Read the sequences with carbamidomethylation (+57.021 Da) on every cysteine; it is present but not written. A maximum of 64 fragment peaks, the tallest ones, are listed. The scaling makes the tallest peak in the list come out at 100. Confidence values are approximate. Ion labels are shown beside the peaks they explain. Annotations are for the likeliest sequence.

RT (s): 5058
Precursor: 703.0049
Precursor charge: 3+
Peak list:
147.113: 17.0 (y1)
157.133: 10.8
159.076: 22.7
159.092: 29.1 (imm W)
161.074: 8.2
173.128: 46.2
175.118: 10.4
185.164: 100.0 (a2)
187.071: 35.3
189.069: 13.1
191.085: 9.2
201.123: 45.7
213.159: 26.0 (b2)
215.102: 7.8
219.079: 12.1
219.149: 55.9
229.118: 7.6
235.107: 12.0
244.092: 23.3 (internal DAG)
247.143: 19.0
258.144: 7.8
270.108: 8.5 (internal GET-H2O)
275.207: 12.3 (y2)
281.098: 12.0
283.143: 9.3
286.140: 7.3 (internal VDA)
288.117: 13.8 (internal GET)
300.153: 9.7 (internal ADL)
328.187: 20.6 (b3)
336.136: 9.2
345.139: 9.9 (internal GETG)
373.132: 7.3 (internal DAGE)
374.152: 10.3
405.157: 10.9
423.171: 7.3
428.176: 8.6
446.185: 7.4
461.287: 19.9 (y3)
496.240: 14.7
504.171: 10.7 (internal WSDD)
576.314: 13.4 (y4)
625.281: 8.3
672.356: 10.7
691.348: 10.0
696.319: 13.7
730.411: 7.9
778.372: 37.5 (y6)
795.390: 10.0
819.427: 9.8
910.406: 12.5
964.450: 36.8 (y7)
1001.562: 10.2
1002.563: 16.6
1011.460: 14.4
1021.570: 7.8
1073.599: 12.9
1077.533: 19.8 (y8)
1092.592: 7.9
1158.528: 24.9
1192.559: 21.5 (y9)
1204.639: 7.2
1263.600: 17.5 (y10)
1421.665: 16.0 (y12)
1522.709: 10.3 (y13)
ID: LVDAGETGTADLWSDDWKK
How sure: 0.99
PTMs: none | Chemical formula: C93H139N23O33 | Cleavages seen: 13 of 18 | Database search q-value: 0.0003 | Observed mass: 2105.993 Da | Residues the ladder does not order: L1-V2, A4-E6, G8-T9, S14-D15

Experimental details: Digestion was done with trypsin. Spectrometer: Q Exactive HF.